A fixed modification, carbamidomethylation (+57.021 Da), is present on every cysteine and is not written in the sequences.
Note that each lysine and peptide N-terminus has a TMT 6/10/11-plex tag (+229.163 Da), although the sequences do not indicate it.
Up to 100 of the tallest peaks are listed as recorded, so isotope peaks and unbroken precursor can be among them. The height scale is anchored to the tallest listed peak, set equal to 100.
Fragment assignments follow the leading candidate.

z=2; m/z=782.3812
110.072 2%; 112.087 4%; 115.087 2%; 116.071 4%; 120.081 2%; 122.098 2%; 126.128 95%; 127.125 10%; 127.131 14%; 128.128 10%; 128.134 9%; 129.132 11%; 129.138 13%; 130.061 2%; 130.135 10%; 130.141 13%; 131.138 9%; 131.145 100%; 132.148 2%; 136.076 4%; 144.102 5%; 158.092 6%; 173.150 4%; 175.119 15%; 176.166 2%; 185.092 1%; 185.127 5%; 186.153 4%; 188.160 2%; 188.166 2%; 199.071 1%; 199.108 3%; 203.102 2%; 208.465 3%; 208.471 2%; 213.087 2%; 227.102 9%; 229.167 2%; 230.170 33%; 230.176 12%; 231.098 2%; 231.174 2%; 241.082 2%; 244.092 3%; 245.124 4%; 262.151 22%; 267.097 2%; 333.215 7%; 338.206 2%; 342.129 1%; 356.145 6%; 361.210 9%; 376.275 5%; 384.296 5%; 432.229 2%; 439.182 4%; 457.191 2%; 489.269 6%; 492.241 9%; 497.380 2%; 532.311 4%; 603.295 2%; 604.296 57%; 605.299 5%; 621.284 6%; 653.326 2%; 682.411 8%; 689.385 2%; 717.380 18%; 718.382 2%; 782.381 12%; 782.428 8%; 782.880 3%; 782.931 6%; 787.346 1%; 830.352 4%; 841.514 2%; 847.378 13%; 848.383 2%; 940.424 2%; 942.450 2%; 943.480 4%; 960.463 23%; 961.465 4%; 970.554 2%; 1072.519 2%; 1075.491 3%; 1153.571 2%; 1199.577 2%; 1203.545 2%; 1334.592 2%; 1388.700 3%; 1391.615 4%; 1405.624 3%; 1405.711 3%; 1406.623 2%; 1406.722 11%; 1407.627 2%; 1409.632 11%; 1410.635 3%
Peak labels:
175.119  y(1)
262.151  y(2)
492.241  y(4)
621.284  y(5)
847.378  y(7)
960.463  y(8)
1075.491  y(9)
1203.545  y(10)
361.210  b(1)
489.269  b(2)
604.296  b(3)
717.380  b(4)
943.480  b(6)
1072.519  b(7)
158.092  y(1)-NH3
245.124  y(2)-NH3
830.352  y(7)-NH3
942.450  y(8)-H2O
333.215  a(1)
689.385  a(4)
782.381  precursor(2+)
199.108  PE-CO internal
203.102  ET-CO internal
213.087  ET-H2O internal
227.102  PE internal
231.098  ET internal
244.092  QD internal
356.145  PEE internal
457.191  PEET internal
112.087  imm R-NH3
230.170  cleaved tag
126.128  reporter
127.125  reporter
127.131  reporter
128.128  reporter
128.134  reporter
129.132  reporter
129.138  reporter
130.135  reporter
130.141  reporter
131.138  reporter
131.145  reporter
132.148  reporter+i
231.174  cleaved tag+i
605.299  b(3)+i
718.382  b(4)+i
782.880  precursor(2+)+i
848.383  y(7)+i
961.465  y(8)+i
Peptide: MQDIPEETESR (99%)
Chemical formula: C61[13C]4H107N16[15N]O25S
Calculated monoisotopic mass: 1562.7449 Da
Share of listed intensity explained: 78%
Source protein: Rho guanine nucleotide exchange factor 2 (ARHGEF2, Q92974)
Species: Homo sapiens
Observed mass: 1562.748 Da
Residues whose order the peaks leave open: P5-E6, T8-E9

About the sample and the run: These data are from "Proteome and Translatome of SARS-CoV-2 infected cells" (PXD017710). Source organism: Homo sapiens. Experimental condition: run type: fraction series; material: cells; fraction: 1. Proteins were digested with trypsin. Which instrument and fragmentation? Q Exactive HF and HCD.